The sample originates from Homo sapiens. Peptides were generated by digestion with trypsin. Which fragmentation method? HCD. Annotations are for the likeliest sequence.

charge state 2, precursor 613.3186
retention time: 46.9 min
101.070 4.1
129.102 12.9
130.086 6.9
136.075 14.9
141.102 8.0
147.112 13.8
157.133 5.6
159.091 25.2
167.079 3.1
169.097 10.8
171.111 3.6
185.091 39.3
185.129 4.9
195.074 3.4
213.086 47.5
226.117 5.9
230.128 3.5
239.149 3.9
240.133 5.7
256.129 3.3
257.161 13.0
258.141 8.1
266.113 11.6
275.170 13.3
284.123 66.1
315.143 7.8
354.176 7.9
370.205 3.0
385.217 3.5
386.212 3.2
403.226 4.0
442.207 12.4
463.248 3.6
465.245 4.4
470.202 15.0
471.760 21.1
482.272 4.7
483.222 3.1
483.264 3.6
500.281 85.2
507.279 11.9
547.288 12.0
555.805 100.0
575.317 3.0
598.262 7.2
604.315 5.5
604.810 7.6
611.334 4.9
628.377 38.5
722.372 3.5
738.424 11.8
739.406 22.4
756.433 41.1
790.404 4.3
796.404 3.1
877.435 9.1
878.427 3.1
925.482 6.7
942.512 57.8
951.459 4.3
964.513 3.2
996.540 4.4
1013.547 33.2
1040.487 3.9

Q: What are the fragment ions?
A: 101.070 imm(Q) | 129.102 y1-H2O | 130.086 y1-NH3 | 141.102 PA-CO internal | 147.112 y1 | 159.091 imm(W) | 169.097 PA internal | 185.091 a2 | 195.074 b2-H2O | 213.086 b2 | 226.117 PQ internal | 256.129 a3 | 257.161 y2-H2O | 258.141 y2-NH3 | 266.113 b3-H2O | 275.170 y2 | 284.123 b3 | 315.143 WQ internal | 354.176 PQQ internal | 370.205 y6-NH3++ | 385.217 y3-H2O | 403.226 y3 | 442.207 a4 | 463.248 y7-NH3++ | 470.202 b4 | 471.760 y7++ | 482.272 y4-H2O | 500.281 y4 | 507.279 y8++ | 547.288 y9-NH3++ | 555.805 y9++ | 598.262 b5 | 604.315 prec-H2O++ | 604.810 prec-NH3++ | 628.377 y5 | 739.406 y6-NH3 | 756.433 y6 | 925.482 y7-NH3 | 942.512 y7 | 951.459 b8 | 1013.547 y8

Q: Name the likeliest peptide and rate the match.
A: DPAWQKPQQK - almost certain, 99%

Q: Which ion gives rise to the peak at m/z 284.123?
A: The annotation at m/z 284.123 is b3, which stands for the first 3 residues (DPA), charge 1+.